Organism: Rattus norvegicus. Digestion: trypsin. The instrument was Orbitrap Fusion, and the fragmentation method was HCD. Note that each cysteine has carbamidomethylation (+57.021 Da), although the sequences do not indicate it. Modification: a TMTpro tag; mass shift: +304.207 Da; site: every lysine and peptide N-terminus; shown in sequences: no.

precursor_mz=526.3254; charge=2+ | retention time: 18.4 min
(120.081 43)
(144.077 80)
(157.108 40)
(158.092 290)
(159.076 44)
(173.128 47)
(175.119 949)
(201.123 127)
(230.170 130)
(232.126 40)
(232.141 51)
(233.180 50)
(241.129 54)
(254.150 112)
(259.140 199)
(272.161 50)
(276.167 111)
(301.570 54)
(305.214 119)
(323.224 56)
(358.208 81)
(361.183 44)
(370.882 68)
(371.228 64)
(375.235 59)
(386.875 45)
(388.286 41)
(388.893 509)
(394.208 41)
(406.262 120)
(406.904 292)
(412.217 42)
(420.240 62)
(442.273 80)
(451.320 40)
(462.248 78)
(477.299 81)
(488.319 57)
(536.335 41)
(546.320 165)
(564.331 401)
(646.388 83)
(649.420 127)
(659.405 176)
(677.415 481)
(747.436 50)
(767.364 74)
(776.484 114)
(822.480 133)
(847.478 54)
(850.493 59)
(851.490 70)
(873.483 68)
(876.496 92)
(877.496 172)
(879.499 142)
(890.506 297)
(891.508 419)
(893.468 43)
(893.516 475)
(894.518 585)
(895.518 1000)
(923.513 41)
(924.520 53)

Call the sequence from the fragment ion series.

The 2+ precursor ion, m/z 526.3254, has neutral mass 1050.636 Da.

y-ion ladder, read starting at the C-terminus, from H2O plus a proton (19.018):
y1 175.119: +156.101 = R
y2 276.167: +101.048 = T
y3 375.235: +99.068 = V
y4 488.319: +113.084 = L/I
y6 646.388: +158.069 = a gap (could be A + S, or G + T, in either order)
The whole peptide (MH+) lies 405.26 above the last y ion, matching T with the terminal +304.21

The b series is read from the N-terminus and starts from a proton (1.007):
b1 406.262: +405.255 = T with the terminal +304.21
b2 477.299: +71.037 = A
b3 564.331: +87.032 = S
b4 677.415: +113.084 = L/I
b5 776.484: +99.069 = V
The last b ion falls 257.15 short of MH+ minus water, which corresponds to a gap (could be R + T, in either order)

The matched peptide is TASLVTR, calculated mass 1050.636 Da. Note that the steps do not separate L from I.

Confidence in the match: 0.99
Marked peaks: 175.12 (y1); 677.42 (b4); 564.33 (b3); 158.09 (y1-17); 259.14 (y2-17); 659.41 (b4-18); 546.32 (b3-18); 649.42 (a4); 406.26 (b1); 305.21 (cleaved tag); 776.48 (b5); 254.15 (int. ASL-18); 276.17 (y2); 646.39 (y6); 358.21 (y3-17); 477.30 (b2); 371.23 (int. ASLV); 375.24 (y3); 488.32 (y4); 272.16 (int. ASL); 536.34 (a3); 157.11 (y1-18)